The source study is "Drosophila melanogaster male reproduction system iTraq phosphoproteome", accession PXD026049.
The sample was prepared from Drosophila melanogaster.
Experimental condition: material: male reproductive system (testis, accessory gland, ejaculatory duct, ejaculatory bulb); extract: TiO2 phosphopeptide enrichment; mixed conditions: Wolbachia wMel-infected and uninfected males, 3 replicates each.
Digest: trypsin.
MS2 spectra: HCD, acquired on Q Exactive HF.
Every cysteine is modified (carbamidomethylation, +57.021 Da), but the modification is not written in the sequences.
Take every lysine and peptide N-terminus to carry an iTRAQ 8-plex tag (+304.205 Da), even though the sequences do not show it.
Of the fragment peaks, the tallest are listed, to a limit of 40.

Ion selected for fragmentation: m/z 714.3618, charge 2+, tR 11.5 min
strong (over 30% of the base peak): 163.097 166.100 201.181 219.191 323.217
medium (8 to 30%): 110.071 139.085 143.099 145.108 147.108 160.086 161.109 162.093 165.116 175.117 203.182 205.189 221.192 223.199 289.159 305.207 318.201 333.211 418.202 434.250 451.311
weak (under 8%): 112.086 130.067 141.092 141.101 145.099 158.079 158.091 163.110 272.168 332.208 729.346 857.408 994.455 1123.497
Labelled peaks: y1 at 175.117 | y2 at 289.159 | y3 at 418.202 | y6 at 729.346 | y8 at 857.408 | y9 at 994.455 | b1 at 434.250 | y1-NH3 at 158.091 | imm H at 110.071 | imm R-NH3 at 112.086
Suggested sequence: EHGAPVDENR, high, 90%
Mods: only the fixed ones
Formula: C52[13C]7H94N19[15N]O21
Monoisotopic mass: 1426.7108 Da
Explained intensity: 15%
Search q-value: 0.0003
Protein: Superoxide dismutase [Cu-Zn] (Sod1, P61851)
Measured neutral mass: 1426.709 Da
Residues the ladder does not order: G3-A4, P5-D7